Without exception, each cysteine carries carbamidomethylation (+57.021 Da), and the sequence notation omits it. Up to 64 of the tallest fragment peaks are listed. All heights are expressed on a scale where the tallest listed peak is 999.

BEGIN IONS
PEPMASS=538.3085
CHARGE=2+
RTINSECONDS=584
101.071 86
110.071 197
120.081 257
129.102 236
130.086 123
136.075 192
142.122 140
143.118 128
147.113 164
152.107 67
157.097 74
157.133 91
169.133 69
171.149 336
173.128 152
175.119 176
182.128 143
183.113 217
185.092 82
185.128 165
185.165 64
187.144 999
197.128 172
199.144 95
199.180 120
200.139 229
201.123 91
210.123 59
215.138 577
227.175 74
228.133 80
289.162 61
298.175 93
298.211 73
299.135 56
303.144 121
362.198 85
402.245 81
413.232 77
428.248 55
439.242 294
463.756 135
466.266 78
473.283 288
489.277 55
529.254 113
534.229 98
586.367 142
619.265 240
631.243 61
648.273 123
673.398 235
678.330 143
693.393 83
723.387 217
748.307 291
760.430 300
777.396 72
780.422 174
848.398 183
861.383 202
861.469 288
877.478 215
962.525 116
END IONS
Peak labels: 175.119 y1, 289.162 y2, 402.245 y3, 473.283 y4, 586.367 y5, 673.398 y6, 760.430 y7, 962.525 y9, 215.138 b2, 197.128 b2-18, 298.175 b3-18, 187.144 a2, 298.211 IAL internal
Leading candidate: LTTSSIALNR
Confidence in the match: 0.99
Formula: C45H82N14O16 | Theoretical neutral mass: 1074.6033 Da | Mass error: -0.8 ppm | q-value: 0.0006 | Organism: Dictyostelium discoideum | Neutral mass: 1074.602 Da | Order not fixed by the main ion series: none

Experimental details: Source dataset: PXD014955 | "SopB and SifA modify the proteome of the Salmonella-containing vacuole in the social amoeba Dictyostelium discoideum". Species listed for the study: Dictyostelium discoideum and Salmonella enterica subsp. enterica serovar Typhimurium str. 14028S. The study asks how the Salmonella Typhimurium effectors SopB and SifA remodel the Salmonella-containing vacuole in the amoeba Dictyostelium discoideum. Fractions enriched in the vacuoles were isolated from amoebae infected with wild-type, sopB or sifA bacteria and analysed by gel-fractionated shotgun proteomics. Experimental condition: fraction: gel slice 4. The proteins were cleaved with trypsin. Precursors were fragmented using HCD; instrument: Q Exactive.